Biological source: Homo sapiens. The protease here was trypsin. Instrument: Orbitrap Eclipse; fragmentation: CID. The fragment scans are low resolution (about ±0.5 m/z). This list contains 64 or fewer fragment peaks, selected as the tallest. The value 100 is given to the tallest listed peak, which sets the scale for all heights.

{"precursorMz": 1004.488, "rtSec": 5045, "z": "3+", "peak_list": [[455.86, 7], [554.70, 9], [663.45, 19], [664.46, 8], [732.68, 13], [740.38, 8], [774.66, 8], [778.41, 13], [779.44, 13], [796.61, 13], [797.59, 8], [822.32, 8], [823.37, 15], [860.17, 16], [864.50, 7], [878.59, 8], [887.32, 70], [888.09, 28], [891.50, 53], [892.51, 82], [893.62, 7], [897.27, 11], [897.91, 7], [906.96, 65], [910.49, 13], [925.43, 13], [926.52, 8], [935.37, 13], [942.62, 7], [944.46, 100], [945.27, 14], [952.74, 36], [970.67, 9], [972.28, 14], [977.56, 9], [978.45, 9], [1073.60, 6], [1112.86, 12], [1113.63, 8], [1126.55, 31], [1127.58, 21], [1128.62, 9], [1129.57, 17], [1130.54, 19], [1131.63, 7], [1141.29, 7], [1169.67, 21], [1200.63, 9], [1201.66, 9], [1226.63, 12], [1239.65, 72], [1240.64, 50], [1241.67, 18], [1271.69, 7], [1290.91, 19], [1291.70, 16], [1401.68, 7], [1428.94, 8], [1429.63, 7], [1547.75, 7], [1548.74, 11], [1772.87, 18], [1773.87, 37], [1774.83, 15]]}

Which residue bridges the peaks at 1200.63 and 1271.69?
A gap of 71.06 fits alanine (A), residue mass 71.04.

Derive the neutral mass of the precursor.
3010.442 Da [(m/z − 1.00728) × 3].

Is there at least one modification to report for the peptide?
Yes, report a TMTpro tag on the N-terminus and carbamidomethylation on C5.

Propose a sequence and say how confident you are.
* [TMTpro]-SGTIC[Carbamidomethyl]SSELPGAFEAAGFHLNEHLY (prob. 0.99)

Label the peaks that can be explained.
925.43 -> y7, 1129.57 -> y9, 1200.63 -> y10, 1271.69 -> y11, 1547.75 -> y13, 774.66 -> y13(2+), 1772.87 -> y16, 887.32 -> y16(2+), 663.45 -> b4, 823.37 -> b5, 910.49 -> b6, 455.86 -> b6(2+), 1126.55 -> b8, 1239.65 -> b9, 970.67 -> b17(2+), 1112.86 -> b19(2+), 1290.91 -> b22(2+), 944.46 -> b24(3+), 892.51 -> b6-H2O, 664.46 -> b4+i, 893.62 -> b6-H2O+i, 926.52 -> y7+i, 1127.58 -> b8+i, 1201.66 -> y10+i, 1240.64 -> b9+i

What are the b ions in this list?
b4, b5, b6, b8, b9, b17, b19, b22 and b24.

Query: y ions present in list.
y7, y9, y10, y11, y13 and y16.